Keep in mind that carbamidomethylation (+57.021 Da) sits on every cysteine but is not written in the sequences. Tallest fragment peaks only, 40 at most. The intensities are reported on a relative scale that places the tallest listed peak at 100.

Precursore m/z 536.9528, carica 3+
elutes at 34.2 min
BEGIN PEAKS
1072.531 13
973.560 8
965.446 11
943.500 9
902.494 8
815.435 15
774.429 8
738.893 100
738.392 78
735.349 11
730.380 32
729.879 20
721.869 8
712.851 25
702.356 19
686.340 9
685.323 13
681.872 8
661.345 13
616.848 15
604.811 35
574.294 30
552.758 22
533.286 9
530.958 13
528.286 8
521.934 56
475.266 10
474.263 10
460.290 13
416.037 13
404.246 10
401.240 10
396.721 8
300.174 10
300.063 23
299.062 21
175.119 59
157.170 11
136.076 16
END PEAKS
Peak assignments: y1 175.119, y4 460.290, y6 735.349, y8 965.446, y10^2 604.811, y12^2 712.851, b3 401.240, a1 157.170, prec-18^3 530.958
ID: [+28.0313]-K[+28.0313]TDSK[+28.0313]MVCDVVSR [90%]
Mass error: -0.6 ppm
Cleavages seen: 6 of 12
Measured neutral mass: 1607.837 Da
Residues the ladder does not order: T2-D3, S4-K5, M6-V7, C8-D9, V10-S12

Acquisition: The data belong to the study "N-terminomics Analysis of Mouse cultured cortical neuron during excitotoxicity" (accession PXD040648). The analysed material came from Mus musculus. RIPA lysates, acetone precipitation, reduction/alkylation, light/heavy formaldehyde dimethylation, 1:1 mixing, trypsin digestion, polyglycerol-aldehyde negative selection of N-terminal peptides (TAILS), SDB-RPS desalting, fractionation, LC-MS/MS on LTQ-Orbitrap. Sample details: strain: C57BL/6; material: primary cortical neurons (embryonic, 7 days in vitro); medium: neurobasal medium with B27; extract: N-terminal peptide enrichment (TAILS); fraction: fraction 1. Digested with trypsin. Instrument: LTQ Orbitrap, HCD.